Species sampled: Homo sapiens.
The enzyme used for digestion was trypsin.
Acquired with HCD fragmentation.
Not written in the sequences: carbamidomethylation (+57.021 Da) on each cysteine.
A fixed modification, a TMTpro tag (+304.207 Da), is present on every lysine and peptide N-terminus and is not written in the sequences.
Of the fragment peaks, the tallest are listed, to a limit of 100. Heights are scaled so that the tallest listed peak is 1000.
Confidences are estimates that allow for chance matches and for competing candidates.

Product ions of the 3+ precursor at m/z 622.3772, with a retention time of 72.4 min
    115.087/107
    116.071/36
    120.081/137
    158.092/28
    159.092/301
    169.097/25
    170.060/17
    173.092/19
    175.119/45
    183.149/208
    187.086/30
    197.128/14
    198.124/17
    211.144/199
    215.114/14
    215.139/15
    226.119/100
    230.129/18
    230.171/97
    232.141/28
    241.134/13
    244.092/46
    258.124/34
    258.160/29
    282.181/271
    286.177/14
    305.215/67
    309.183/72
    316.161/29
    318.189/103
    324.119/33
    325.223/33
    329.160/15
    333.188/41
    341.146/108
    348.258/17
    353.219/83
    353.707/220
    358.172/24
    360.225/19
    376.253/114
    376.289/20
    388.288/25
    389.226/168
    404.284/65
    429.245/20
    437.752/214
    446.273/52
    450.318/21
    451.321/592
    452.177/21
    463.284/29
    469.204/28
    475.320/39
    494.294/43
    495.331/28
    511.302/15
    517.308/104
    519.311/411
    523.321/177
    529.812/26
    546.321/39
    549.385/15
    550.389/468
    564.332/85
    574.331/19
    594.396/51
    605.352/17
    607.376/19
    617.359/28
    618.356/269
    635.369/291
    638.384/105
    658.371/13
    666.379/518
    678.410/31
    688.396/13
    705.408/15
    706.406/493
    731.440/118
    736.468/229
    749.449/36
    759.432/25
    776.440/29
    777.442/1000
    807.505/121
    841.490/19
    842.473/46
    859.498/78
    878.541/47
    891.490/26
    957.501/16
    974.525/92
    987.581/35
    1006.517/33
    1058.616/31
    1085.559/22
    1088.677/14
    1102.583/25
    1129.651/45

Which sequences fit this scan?
#1 ASTAAAPLAAWVK - 99%

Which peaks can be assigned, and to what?
imm W 159.092
internal AP 169.097
internal TA 173.092
internal PL-CO 183.149
internal PL 211.144
internal AW-CO 230.129
internal AW 258.124
internal APL 282.181
intact tag 305.215
internal AAW 329.160
a1 348.258
internal AAPL 353.219
y3-NH3 2+ 360.225
b1 376.253
y1 451.321
b2 463.284
b3-H2O 546.321
y2 550.389
b3 564.332
a4 607.376
b4-H2O 617.359
b4 635.369
a5 678.410
b5-H2O 688.396
b5 706.406
y3 736.468
a6 749.449
b6-H2O 759.432
b6 777.442
y4 807.505
y5 878.541
b8 987.581
b9 1058.616
y7 1088.677
b10 1129.651

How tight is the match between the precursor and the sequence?
Against the calculated m/z of 622.3762, the error is +1.6 ppm.

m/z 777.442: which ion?
The peak at m/z 777.442 comes from b6, that is, the first 6 residues (ASTAAA), charge 1+.

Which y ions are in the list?
y1, y2, y3, y4, y5 and y7.

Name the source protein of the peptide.
Cytoplasmic dynein 2 heavy chain 1 (DYNC2H1, Q8NCM8), residues 3082 to 3094.